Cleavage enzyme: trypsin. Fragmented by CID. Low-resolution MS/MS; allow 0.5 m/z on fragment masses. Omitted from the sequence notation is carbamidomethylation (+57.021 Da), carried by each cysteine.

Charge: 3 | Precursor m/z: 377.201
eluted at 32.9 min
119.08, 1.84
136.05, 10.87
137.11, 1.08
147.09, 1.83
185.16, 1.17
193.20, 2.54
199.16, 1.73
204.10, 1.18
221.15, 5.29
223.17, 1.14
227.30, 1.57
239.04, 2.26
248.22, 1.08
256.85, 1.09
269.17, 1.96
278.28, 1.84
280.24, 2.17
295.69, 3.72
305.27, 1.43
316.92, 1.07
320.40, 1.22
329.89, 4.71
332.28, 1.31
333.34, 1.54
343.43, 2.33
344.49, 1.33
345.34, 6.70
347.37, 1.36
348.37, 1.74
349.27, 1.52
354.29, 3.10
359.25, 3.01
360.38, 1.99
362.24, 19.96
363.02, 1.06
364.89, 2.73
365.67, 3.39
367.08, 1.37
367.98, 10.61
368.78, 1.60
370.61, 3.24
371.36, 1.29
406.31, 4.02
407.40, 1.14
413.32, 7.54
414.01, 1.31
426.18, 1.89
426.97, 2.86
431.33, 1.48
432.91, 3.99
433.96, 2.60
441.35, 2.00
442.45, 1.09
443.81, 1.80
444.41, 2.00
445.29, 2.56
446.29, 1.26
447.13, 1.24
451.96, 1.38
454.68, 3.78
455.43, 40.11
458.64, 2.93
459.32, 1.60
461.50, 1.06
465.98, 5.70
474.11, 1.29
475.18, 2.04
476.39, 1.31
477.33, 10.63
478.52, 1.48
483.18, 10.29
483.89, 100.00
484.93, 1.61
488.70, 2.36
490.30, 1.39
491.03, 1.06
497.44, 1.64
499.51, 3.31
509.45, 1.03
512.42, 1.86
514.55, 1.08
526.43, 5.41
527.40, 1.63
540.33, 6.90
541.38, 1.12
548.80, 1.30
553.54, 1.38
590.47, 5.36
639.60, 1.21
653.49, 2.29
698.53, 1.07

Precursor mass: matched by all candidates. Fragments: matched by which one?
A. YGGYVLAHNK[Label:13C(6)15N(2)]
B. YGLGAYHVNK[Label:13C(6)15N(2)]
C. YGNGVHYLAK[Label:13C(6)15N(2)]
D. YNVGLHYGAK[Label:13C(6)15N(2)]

Answer: A (YGGYVLAHNK[Label:13C(6)15N(2)]). The number of matched b and y ions is 18 for A, 8 for B, 7 for C and 8 for D.

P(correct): 99%
Assigned peaks: 136.05 is Y immonium, 193.20 is a2+, 221.15 is b2+, 295.69 is y5++, 345.34 is y6++, 406.31 is y3+, 407.40 is y3+ isotope, 426.97 is y7++, 441.35 is b4+, 455.43 is y8++, 477.33 is y4+, 478.52 is y4+ isotope, 483.89 is y9++, 540.33 is b5+, 541.38 is b5+ isotope, 590.47 is y5+, 653.49 is b6+